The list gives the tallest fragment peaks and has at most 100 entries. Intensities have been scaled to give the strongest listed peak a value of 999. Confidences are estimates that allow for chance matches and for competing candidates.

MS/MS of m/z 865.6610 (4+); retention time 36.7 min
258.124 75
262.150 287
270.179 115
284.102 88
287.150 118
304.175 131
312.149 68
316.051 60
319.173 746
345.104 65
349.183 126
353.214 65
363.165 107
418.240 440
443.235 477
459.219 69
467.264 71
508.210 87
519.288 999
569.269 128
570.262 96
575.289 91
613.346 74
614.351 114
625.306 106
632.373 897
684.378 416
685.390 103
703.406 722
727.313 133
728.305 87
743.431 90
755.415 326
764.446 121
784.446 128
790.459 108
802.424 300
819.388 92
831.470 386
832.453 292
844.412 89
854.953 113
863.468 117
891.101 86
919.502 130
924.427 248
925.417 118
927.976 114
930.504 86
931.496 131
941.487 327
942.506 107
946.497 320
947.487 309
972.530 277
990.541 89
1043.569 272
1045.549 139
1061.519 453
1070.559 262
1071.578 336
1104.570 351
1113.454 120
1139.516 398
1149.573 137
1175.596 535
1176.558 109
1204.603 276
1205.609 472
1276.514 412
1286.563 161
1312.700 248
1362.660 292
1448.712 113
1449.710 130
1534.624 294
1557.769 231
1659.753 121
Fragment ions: y2+ = 262.150, b2-NH3+ = 287.150, b2+ = 304.175, y3+ = 319.173, internal-NDD = 345.104, internal-TNF = 363.165, y4+ = 418.240, y5+ = 519.288, b10++ = 570.262, b5+ = 575.289, y6-H2O+ = 614.351, y6+ = 632.373, y7-H2O+ = 685.390, y7+ = 703.406, y8+ = 831.470, b8+ = 924.427, y9+ = 946.497, y10+ = 1061.519, b10+ = 1139.516, b11+ = 1286.563, y14+ = 1557.769
Best match: FRPSSSFDTNFTTTNAGAPVWNDDQALTVGSR
Certainty: 90%
Monoisotopic mass: 3458.6127 Da; Explained intensity: 41%; Cleavages seen: 15 of 31; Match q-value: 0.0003

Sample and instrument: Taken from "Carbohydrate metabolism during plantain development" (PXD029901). Species of origin: Musa AAB Group. Lyophilized fruit pulp; phenol extraction with ammonium acetate precipitation; 20 µg protein trypsin digested, C18 spin column cleanup; Ultimate 3000 UPLC with Q Exactive Orbitrap; label-free quantification in Progenesis with Mascot search. Conditions of this sample: material: fruit pulp; extract: phenol extraction, ammonium acetate precipitation, tryptic digest. The proteins were cleaved with trypsin. Spectra were acquired on Q Exactive.